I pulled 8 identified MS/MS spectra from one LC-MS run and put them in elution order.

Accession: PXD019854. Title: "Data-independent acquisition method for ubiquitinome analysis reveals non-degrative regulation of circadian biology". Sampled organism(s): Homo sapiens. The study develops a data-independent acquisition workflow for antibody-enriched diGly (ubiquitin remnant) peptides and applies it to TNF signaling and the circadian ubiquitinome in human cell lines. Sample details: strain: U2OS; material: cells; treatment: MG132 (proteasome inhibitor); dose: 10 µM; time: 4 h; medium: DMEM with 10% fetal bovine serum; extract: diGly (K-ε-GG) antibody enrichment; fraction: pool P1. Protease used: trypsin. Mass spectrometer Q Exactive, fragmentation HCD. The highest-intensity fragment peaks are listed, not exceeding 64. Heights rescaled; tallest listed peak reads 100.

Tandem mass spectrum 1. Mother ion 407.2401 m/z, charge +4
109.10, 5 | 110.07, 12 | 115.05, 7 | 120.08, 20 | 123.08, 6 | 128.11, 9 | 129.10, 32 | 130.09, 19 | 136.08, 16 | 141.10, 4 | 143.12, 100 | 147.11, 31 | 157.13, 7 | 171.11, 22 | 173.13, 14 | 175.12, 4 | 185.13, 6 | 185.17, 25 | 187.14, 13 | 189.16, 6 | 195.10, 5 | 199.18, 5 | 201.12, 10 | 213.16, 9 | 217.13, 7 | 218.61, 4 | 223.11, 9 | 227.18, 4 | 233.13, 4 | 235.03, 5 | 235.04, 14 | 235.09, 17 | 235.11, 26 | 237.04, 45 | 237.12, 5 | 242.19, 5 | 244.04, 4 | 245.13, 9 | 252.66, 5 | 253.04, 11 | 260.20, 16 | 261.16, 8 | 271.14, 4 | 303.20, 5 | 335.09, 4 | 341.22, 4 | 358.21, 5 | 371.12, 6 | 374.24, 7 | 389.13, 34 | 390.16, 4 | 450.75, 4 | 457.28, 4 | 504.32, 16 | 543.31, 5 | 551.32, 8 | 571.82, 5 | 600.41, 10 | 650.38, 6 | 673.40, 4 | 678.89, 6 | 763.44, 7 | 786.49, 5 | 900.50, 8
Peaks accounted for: 147.11 y1 +K, 260.20 y2 +L, 504.32 y4 +PF, 252.66 y4++, 763.44 y7 +SAT, 900.50 y8 +H, 450.75 y8++, 571.82 y9++ +K[GG], 678.89 y11++ +TL, 171.11 b2 +GL, 129.10 y1-H2O, 130.09 y1-NH3, 143.12 a2, 242.19 a3, 358.21 internal-PFL, 457.28 internal-TLK[GG], 110.07 immonium H, 120.08 immonium F
Top candidate: GLVTLK[GG]HSATPFLK - 99%
Precursor error: +0.7 ppm
Explained intensity: 42%

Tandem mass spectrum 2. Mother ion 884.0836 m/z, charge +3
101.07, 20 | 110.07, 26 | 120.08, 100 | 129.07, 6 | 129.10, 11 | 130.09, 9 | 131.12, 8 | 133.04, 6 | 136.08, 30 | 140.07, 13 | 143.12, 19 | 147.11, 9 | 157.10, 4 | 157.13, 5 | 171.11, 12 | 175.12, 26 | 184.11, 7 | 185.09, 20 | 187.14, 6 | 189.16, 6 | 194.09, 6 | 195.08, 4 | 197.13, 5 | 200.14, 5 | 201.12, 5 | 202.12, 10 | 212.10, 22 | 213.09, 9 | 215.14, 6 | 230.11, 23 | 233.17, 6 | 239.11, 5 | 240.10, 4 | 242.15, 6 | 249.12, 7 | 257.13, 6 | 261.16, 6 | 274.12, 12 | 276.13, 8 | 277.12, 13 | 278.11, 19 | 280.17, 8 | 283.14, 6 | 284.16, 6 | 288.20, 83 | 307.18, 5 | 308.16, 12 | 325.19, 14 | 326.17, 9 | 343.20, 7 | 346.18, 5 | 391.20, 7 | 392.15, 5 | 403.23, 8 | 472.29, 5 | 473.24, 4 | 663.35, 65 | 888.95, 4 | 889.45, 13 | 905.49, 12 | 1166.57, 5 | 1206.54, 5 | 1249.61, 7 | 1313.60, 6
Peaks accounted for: 175.12 y1 +R, 288.20 y2 +L, 403.23 y3 +D, 202.12 y3++, 663.35 y5 +PY, 905.49 y6 +K[GG], 1166.57 y8 +NM[Oxidation], 1313.60 y9 +M[Oxidation], 230.11 b2 +QT, 343.20 b3 +L, 1249.61 y9-CH4SO, 212.10 b2-H2O, 213.09 b2-NH3, 325.19 b3-H2O, 326.17 b3-NH3, 473.24 b4-NH3, 1206.54 b10-H2O, 101.07 a1, 187.14 internal-TL-CO, 197.13 internal-TL-H2O, 215.14 internal-TL, 233.17 internal-LF-CO, 242.15 internal-QI, 249.12 internal-FE-CO, 257.13 internal-QQ, 261.16 internal-LF, 276.13 internal-FQ, 277.12 internal-FE, 392.15 internal-FED, 120.08 immonium F, 136.08 immonium Y
Top candidate: QTLFEDSFQQIM[Oxidation]NM[Oxidation]K[GG]PYDLR - 90%
Precursor error: +3.3 ppm
Explained intensity: 65%

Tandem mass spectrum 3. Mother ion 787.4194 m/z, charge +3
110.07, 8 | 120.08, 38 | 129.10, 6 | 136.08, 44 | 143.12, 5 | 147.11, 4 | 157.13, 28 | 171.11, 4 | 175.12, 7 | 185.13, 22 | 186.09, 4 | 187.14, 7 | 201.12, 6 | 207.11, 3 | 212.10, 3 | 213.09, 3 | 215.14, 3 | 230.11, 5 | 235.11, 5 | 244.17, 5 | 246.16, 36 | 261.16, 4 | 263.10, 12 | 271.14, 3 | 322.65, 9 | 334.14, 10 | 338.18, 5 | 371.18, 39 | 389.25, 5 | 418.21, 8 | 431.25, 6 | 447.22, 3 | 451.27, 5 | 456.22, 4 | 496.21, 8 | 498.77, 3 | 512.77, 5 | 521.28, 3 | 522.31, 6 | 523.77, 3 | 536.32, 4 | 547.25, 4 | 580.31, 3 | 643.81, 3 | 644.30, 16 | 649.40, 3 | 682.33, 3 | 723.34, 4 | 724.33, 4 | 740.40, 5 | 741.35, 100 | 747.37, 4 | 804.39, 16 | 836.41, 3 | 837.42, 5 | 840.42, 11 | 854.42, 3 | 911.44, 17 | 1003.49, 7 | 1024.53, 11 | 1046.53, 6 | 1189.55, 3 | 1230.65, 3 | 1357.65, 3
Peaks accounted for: 147.11 y1 +K, 261.16 y2 +N, 521.28 y4 +LM[Oxidation], 747.37 y6 +PE, 804.39 y7 +G, 1046.53 y8 +K[GG], 523.77 y8++, 580.31 y9++ +I, 1230.65 y10 +A, 185.13 b2 +AL, 129.10 y1-H2O, 740.40 y7-CH4SO, 157.13 a2, 120.08 immonium F
Top candidate: ALANESGLNFLAIK[GG]GPELM[Oxidation]NK - 90%
Precursor error: +6.7 ppm
Explained intensity: 23%
Likely interfering peptide: SIHLAC[Carbamidomethyl]TAGIFDAYVPPEGDAR, charge 3, m/z 787.38; its peaks: 175.12 y1, 201.12 b2, 246.16 y2, 338.18 b3, 418.21 y4, 451.27 b4, 522.31 b5, 547.25 y5, 644.30 y6, 682.33 b6, 741.35 y7, 840.42 y8, 854.42 b8, 911.44 b9, 1003.49 y9, 1024.53 b10, 1189.55 y11, 1357.65 b13

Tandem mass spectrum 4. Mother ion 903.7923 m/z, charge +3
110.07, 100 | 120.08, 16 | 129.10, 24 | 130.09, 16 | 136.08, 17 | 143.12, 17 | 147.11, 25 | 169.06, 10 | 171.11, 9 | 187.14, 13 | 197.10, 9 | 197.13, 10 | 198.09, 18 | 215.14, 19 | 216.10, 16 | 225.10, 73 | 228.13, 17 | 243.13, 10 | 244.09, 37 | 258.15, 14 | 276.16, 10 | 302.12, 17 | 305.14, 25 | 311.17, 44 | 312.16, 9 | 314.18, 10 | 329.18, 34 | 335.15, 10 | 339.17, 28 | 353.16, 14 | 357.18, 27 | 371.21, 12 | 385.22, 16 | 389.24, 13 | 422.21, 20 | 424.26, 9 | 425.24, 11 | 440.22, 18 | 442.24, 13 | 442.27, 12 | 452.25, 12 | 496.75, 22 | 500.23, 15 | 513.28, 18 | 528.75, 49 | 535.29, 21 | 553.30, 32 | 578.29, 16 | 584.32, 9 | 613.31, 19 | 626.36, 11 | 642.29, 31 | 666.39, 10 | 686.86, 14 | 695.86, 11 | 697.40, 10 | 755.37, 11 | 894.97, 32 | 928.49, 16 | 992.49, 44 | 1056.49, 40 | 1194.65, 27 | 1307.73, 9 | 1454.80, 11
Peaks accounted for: 147.11 y1 +K, 422.21 y4 +GM[Oxidation]A, 642.29 y6 +GY, 755.37 y7 +I, 1056.49 y10 +PGM[Oxidation], 528.75 y10++, 244.09 b3 +EGG, 357.18 b4 +L, 129.10 y1-H2O, 130.09 y1-NH3, 578.29 y6-CH4SO, 992.49 y10-CH4SO, 496.75 y10-CH4SO++, 169.06 b2-H2O, 339.17 b4-H2O, 452.25 b5-H2O, 553.30 b6-H2O, 666.39 b7-H2O, 216.10 a3, 329.18 a4, 228.13 internal-GGL, 302.12 internal-PGM[Oxidation], 371.21 internal-GAK[GG], 385.22 internal-AK[GG]A, 442.24 internal-AGAK[GG], 136.08 immonium Y
Top candidate: EGGLLTLAGAK[GG]AALDGTPGM[Oxidation]IGYGM[Oxidation]AK - 90%
Precursor error: +1.4 ppm
Explained intensity: 45%

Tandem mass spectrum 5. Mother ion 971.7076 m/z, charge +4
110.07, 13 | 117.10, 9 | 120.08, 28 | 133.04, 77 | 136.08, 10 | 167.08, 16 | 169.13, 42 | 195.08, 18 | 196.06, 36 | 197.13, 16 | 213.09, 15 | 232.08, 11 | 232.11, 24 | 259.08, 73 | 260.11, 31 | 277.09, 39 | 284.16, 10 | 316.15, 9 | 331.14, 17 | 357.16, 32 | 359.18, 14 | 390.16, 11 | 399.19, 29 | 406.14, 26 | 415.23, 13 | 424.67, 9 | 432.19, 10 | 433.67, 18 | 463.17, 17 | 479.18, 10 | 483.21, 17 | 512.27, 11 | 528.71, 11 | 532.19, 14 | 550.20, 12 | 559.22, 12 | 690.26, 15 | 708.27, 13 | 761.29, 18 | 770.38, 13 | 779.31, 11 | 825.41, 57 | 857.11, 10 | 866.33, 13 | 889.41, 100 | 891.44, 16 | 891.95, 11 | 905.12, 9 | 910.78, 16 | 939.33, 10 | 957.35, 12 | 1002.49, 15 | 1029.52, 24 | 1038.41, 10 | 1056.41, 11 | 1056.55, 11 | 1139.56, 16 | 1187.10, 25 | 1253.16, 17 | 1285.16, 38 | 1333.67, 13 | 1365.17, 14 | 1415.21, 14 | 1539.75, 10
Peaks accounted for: 415.23 y4, 889.41 y8, 1002.49 y9 +I, 1139.56 y10 +H, 1539.75 y14, 770.38 y14++, 1029.52 y17++ +LYK[GG], 1187.10 y20++ +SDI, 1285.16 y22++ +PV, 857.11 y22+++, 1365.17 y23++ +C[Carbamidomethyl], 277.09 b2 +EM[Oxidation], 957.35 b9, 1056.41 b10 +V, 284.16 y3-NH3, 825.41 y8-CH4SO, 1253.16 y22-CH4SO++, 213.09 b2-CH4SO, 259.08 b2-H2O, 406.14 b3-H2O, 463.17 b4-H2O, 550.20 b5-H2O, 708.27 b7-H2O, 779.31 b8-H2O, 939.33 b9-H2O, 1038.41 b10-H2O, 169.13 internal-PV-CO, 197.13 internal-PV, 232.08 internal-AC[Carbamidomethyl], 232.11 internal-C[Carbamidomethyl]V-CO, 260.11 internal-C[Carbamidomethyl]V, 316.15 internal-SDI, 331.14 internal-AC[Carbamidomethyl]V, 357.16 internal-VC[Carbamidomethyl]P, 359.18 internal-C[Carbamidomethyl]VV, 399.19 internal-PVSD, 432.19 internal-TAC[Carbamidomethyl]V, 512.27 internal-PVSDI, 110.07 immonium H, 120.08 immonium F, 133.04 immonium C(cam), 136.08 immonium Y
Top candidate: EM[Oxidation]FGSGTAC[Carbamidomethyl]VVC[Carbamidomethyl]PVSDILYK[GG]GETIHIPTM[Oxidation]ENGPK - 90%
Precursor error: +2.0 ppm
Explained intensity: 76%

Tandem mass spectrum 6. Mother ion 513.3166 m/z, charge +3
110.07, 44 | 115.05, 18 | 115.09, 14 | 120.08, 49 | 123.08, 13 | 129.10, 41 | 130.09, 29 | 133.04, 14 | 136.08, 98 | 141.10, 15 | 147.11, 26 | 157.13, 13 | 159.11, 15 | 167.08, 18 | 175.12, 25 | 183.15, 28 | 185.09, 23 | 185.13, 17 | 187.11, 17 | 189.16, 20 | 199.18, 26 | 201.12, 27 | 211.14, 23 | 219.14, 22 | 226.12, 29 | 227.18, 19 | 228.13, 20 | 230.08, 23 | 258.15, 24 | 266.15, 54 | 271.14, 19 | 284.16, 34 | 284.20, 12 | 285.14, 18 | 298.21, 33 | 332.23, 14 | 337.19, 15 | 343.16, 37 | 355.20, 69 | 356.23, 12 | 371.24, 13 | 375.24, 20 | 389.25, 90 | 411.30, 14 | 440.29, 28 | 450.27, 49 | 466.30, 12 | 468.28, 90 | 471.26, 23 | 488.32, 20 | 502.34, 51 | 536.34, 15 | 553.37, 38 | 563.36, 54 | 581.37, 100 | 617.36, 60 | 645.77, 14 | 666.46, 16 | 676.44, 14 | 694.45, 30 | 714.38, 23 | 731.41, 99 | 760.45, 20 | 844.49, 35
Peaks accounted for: 147.11 y1 +K, 389.25 y2 +K[GG], 502.34 y3 +L, 617.36 y4 +D, 731.41 y5 +N, 844.49 y6 +L, 211.14 b2 +LP, 468.28 b5 +SVA, 581.37 b6 +L, 694.45 b7 +L, 129.10 y1-H2O, 130.09 y1-NH3, 371.24 y2-H2O, 714.38 y5-NH3, 450.27 b5-H2O, 563.36 b6-H2O, 676.44 b7-H2O, 183.15 a2, 440.29 a5, 553.37 a6, 666.46 a7, 157.13 internal-AL-CO, 159.11 internal-SV-CO, 167.08 internal-PS-H2O, 185.09 internal-PS, 185.13 internal-AL, 187.11 internal-SV, 199.18 internal-LL-CO, 227.18 internal-LL, 228.13 internal-LN, 230.08 internal-ND, 258.15 internal-SVA, 266.15 internal-PSV-H2O, 284.16 internal-PSV, 284.20 internal-VAL, 298.21 internal-ALL, 343.16 internal-LND, 355.20 internal-PSVA, 356.23 internal-LK[GG], 411.30 internal-ALLL, 471.26 internal-DLK[GG]
Top candidate: LPSVALLLNDLK[GG]K - 99%
Precursor error: +2.6 ppm
Explained intensity: 72%

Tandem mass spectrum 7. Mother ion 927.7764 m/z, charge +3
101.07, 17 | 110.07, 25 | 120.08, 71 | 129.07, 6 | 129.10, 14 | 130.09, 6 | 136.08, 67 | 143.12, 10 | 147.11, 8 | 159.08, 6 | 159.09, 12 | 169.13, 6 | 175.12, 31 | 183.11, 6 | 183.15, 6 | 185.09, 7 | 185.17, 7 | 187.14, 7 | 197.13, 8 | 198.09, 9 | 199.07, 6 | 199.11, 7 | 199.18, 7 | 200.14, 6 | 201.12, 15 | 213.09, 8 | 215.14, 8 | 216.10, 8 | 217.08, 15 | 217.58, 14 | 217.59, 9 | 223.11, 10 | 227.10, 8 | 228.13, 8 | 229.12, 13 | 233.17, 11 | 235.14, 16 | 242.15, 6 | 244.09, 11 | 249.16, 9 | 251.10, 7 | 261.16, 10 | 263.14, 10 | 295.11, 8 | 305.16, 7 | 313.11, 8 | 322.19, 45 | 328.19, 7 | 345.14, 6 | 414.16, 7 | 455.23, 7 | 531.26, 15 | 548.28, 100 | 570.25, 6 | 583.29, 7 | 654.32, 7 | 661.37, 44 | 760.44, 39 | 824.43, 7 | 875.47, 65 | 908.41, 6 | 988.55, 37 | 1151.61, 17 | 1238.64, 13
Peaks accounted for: 175.12 y1 +R, 322.19 y2 +F, 548.28 y4 +PE, 661.37 y5 +L, 760.44 y6 +V, 875.47 y7 +D, 988.55 y8 +I, 1151.61 y9 +Y, 1238.64 y10 +S, 305.16 y2-NH3, 531.26 y4-NH3, 213.09 b2-H2O, 455.23 b3-H2O, 570.25 b4-H2O, 187.14 internal-LT-CO, 197.13 internal-LT-H2O, 198.09 internal-QS-H2O, 199.07 internal-TD-H2O, 199.11 internal-PE-CO, 201.12 internal-ID-CO, 215.14 internal-LT, 216.10 internal-QS, 217.08 internal-TD, 223.11 internal-SY-CO, 227.10 internal-PE, 229.12 internal-ID, 233.17 internal-FL-CO, 244.09 internal-DQ, 251.10 internal-SY, 261.16 internal-FL, 295.11 internal-FM[Oxidation], 328.19 internal-IDV, 345.14 internal-TDQ, 101.07 immonium Q, 120.08 immonium F, 136.08 immonium Y
Top candidate: ETK[GG]DGFM[Oxidation]FLTDQSYIDVLPEFR - 90%
Precursor error: +2.5 ppm
Explained intensity: 76%

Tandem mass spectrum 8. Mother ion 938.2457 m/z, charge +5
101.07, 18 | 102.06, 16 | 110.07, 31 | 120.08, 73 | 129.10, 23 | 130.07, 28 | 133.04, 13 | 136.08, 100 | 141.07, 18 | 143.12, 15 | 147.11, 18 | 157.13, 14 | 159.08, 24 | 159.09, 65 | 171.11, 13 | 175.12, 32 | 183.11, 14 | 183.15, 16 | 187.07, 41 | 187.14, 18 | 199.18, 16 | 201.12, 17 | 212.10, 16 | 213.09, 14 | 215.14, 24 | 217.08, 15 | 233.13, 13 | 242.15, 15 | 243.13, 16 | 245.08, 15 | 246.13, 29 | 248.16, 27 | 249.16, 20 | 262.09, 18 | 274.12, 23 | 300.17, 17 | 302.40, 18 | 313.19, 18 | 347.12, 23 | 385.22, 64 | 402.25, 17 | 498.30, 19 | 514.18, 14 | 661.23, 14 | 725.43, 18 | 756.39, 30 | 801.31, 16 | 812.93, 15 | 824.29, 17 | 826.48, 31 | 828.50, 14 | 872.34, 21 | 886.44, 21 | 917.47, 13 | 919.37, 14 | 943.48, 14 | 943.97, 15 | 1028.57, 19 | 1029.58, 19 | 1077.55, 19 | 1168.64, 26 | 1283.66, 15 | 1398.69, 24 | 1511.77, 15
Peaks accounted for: 147.11 y1 +K, 248.16 y2 +T, 385.22 y3 +H, 498.30 y4 +I, 725.43 y6 +NL, 826.48 y7 +T, 1168.64 y11, 1283.66 y12 +D, 1398.69 y13 +D, 1511.77 y14 +L, 756.39 y14++, 812.93 y15++ +I, 886.44 y16++ +M[Oxidation], 943.48 y17++ +N, 187.07 b2 +GE, 661.23 b6, 824.29 b7 +Y, 129.10 y1-H2O, 514.18 b5-H2O, 919.37 b8-H2O, 159.08 a2, 187.14 internal-TL-CO, 215.14 internal-TL, 217.08 internal-TD, 243.13 internal-IE, 245.08 internal-DE, 246.13 internal-C[Carbamidomethyl]I-CO, 262.09 internal-NM[Oxidation], 274.12 internal-C[Carbamidomethyl]I, 300.17 internal-LW, 347.12 internal-WC[Carbamidomethyl], 101.07 immonium Q, 102.06 immonium E, 110.07 immonium H, 120.08 immonium F, 133.04 immonium C(cam), 136.08 immonium Y, 159.09 immonium W
Top candidate: GETDEEYLWC[Carbamidomethyl]IEQTLYFK[GG]DGPLNM[Oxidation]ILDDGGDLTNLIHTK - 90%
Precursor error: +3.0 ppm
Explained intensity: 69%